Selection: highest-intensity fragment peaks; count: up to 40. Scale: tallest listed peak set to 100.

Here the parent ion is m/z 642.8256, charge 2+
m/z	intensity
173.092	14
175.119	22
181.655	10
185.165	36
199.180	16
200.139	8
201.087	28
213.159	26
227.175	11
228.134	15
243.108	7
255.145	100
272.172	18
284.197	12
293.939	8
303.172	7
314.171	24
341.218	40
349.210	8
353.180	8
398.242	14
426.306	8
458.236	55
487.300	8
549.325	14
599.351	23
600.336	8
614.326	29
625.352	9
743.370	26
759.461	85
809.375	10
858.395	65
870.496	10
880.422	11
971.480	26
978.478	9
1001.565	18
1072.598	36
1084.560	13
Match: AELLDEGVPGER 99%
Molecular formula: C54H89N15O21; Cleavages seen: 7 of 11; From protein: Probable 5-oxoprolinase OplA (5-oxo-L-prolinase) (Pyroglutamase) (5-OPASE) (oplA, P95223); Position in protein: 520-531; Organism: Mycobacterium tuberculosis; Observed mass: 1283.637 Da
Labelled peaks: y(1) 175.119; y(4) 458.236; y(6) 614.326; y(7) 743.370; y(8) 858.395; y(9) 971.480; y(10) 1084.560; b(2) 201.087; b(3) 314.171; a(2) 173.092
Probable second peptide in the scan: VLANQPISLTTK (2+, m/z 642.88): b(2) 213.159; b(3) 284.197; y(3) 349.210; b(4) 398.242; y(5) 549.325; y(7) 759.461; y(9) 1001.565; y(10) 1072.598

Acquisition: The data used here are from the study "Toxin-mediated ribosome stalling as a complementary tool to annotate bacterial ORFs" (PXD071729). In terms of species, the sample is from Mycobacterium tuberculosis H37Rv. The digest was prepared with trypsin. Tandem mass spectra were obtained on Orbitrap Eclipse.